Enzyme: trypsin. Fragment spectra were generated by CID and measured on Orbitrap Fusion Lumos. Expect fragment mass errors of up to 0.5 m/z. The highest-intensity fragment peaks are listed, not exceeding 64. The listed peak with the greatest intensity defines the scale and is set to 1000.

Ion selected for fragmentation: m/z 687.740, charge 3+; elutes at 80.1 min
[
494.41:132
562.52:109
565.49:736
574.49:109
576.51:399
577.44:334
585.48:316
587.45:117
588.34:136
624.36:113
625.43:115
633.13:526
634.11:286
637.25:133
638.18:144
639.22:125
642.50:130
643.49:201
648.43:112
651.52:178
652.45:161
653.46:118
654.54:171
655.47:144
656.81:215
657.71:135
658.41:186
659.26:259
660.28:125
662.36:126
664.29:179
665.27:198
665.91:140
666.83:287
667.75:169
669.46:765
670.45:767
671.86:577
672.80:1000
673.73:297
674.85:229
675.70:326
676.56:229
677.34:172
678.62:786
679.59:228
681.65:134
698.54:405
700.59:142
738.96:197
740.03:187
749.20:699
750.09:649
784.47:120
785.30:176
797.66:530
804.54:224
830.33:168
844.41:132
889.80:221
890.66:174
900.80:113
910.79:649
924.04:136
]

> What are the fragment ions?
b6+ (565.49), y13++ (749.20), y8+ (910.79), y7+ (797.66), b12++ (633.13), y6+ (698.54), b11++ (576.51), y5+ (585.48), y16++ (889.80), y12++ (700.59), b5+ (494.41), b17++ (900.80)

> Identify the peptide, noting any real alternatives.
1. LVAPLAPDM[Oxidation]QVLVIPLLDK	high

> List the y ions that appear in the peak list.
y5, y6, y7, y8, y12, y13 and y16.

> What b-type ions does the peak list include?
b5, b6, b11, b12 and b17.

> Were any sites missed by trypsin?
The peptide contains none.